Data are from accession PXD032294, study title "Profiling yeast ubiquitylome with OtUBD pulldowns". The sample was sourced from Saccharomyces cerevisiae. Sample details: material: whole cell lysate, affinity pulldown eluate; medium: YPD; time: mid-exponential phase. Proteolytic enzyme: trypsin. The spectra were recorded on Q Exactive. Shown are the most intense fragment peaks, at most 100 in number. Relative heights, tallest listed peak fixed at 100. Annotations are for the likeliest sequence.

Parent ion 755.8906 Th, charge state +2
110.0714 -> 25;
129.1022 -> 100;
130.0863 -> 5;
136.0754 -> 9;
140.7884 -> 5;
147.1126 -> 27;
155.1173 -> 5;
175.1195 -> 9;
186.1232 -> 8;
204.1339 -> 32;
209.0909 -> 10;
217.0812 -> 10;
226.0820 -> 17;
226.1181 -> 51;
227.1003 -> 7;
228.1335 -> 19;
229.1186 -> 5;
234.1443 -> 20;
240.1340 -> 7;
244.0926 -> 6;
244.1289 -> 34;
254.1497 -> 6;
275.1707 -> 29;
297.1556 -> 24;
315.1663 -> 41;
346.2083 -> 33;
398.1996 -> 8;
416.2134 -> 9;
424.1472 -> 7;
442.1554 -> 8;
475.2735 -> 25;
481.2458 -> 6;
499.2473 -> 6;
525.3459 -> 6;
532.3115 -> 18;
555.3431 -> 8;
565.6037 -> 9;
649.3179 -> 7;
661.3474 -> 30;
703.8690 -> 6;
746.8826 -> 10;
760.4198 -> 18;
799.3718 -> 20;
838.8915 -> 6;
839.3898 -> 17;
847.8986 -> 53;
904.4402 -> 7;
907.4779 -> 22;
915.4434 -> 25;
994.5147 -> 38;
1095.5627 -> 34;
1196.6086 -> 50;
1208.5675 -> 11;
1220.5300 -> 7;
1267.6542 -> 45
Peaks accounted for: y1 at 147.1126; y2 at 204.1339; y3 at 275.1707; y4 at 346.2083; y6 at 532.3115; y7 at 661.3474; y8 at 760.4198; y10 at 994.5147; y11 at 1095.5627; y12 at 1196.6086; y13 at 1267.6542; b2 at 244.1289; b3 at 315.1663; b4 at 416.2134; y1-H2O at 129.1022; y1-NH3 at 130.0863; y2-H2O at 186.1232; b2-H2O at 226.1181; b2-NH3 at 227.1003; b3-H2O at 297.1556; b4-H2O at 398.1996; b5-H2O at 499.2473; precursor-H2O 2+ at 746.8826; internal ES at 217.0812; internal VE at 229.1186
Rank 1: DKATTSFVESVAAGK (confident, 99%)
Modified residues: none
Molecular formula: C65H107N17O24
Share of listed intensity explained: 64%
Bond coverage: 11 of 14
Neutral mass: 1509.767 Da
Order taken from the database: D1-K2, S6-F7, S10-V11